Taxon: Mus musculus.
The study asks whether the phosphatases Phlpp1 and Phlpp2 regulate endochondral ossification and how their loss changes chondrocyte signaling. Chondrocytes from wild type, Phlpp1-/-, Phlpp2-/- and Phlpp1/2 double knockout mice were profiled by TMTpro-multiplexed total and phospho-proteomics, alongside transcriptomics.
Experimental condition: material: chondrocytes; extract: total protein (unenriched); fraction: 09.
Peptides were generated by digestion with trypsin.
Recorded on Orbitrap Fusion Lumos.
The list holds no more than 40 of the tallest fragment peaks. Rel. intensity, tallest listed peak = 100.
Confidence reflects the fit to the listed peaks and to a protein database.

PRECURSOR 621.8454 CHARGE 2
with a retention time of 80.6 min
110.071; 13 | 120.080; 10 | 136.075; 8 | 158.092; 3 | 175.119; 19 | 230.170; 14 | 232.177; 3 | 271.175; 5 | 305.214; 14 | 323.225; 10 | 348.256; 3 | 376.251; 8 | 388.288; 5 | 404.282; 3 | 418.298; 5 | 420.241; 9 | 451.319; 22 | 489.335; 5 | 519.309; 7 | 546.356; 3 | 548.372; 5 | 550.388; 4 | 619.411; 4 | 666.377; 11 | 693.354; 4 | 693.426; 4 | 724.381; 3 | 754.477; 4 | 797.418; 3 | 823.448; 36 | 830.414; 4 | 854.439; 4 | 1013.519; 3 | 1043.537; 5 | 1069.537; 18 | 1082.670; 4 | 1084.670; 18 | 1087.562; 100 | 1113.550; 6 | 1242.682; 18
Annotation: 823.448: y7, 175.119: y1, 1242.682: precursor, 305.214: intact tag, 666.377: b3, 120.080: immonium F, 420.241: b1, 519.309: b2, 271.175: y2-NH3, 854.439: b5, 158.092: y1-NH3, 797.418: b4, 724.381: y6
Putative IDs: {"(tmtpro)-DVFMGTIR": 0.99}
Modifications: a TMTpro tag on the N-terminus; Chemical formula: C49[13C]7H92N12[15N]2O15S; Theoretical neutral mass: 1241.6763 Da; Precursor error: -0.0 ppm; Explained intensity: 33%; Bond coverage: 6 of 7; Taxon: Mus musculus; Precursor neutral mass: 1241.676 Da